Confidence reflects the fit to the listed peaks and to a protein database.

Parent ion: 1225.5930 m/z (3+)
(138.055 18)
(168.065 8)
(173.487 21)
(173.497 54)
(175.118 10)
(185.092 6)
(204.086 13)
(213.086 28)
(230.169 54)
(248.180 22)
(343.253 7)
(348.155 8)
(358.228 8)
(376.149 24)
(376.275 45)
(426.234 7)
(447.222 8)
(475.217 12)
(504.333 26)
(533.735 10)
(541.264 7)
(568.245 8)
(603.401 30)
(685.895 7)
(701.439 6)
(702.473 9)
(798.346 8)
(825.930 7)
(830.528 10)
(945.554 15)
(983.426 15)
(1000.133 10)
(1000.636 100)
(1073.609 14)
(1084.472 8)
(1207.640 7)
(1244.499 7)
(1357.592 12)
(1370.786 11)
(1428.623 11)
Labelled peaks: 230.169 [whole tag], 376.149 [int PDY], 376.275 [y1], 426.234 [int PSLQ], 475.217 [int PDYV], 504.333 [y2], 541.264 [int PSLQD], 603.401 [y3], 685.895 [y10^2], 702.473 [y4], 798.346 [b4], 830.528 [y5], 945.554 [y6], 983.426 [b6], 1073.609 [y7], 1084.472 [b7], 1244.499 [b8], 1357.592 [b9], 1370.786 [y10], 1428.623 [b10]
Rank 1: [TMT6plex]-YMNC[Carbamidomethyl]GQTC[Carbamidomethyl]IAPDYVLC[Carbamidomethyl]EPSLQDQVVQK[TMT6plex]
Estimated probability: 99%
PTMs: a TMT 6/10/11-plex tag on the N-terminus, carbamidomethylation on C4, carbamidomethylation on C8, carbamidomethylation on C16 and a TMT 6/10/11-plex tag on K27
Formula: C152[13C]8H254N38[15N]2O50S4
Theoretical neutral mass: 3673.7654 Da
Precursor mass error: -2.2 ppm
Explained intensity: 48%
Cleavages seen: 14 of 26
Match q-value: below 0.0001
Residues whose order the peaks leave open: Y1-C4, G5-Q6, P11-E17, P18-L20

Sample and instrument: Sample from Sus scrofa domesticus. Sample details: strain: Large White; material: myocardial tissue. The enzyme used for digestion was trypsin. MS instrument: Orbitrap Fusion | fragmentation: HCD.